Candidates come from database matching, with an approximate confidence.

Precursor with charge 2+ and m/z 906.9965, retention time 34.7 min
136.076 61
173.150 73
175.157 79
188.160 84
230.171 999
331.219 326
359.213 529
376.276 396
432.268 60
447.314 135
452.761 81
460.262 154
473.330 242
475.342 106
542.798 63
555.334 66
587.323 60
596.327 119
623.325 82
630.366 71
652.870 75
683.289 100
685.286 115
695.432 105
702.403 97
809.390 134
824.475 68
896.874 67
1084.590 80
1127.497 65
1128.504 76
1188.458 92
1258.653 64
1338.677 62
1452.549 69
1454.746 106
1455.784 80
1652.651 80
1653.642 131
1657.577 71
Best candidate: [TMT6plex]-EPVFSAEEGYVK[TMT6plex]
Match confidence: 0.99
Chemical formula: C78[13C]8H131N15[15N]2O25
Explained intensity: 51%
Protein: Echinoderm microtubule-associated protein-like 1 (EML1, O00423)
Location: 177-188
Species: Homo sapiens
Precursor neutral mass: 1811.978 Da
Residues the ladder does not order: P2-V3, S5-E7, G9-Y10
Fragment assignments:
y1: 376.276
y2: 475.342
y4: 695.432
y5: 824.475
y9: 1258.653
b1: 359.213
b3: 555.334
b4: 702.403
a1: 331.219
imm Y: 136.076
intact tag: 230.171

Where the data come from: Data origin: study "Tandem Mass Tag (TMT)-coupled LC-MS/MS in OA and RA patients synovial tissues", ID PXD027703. The sample was obtained from Homo sapiens. Recorded for this sample: run type: fraction series; material: synovial tissue; mixed groups: rheumatoid arthritis pools and osteoarthritis pools; extract: high pH reversed-phase peptide fraction. Cleaved with trypsin. Run on Q Exactive, fragmented with HCD.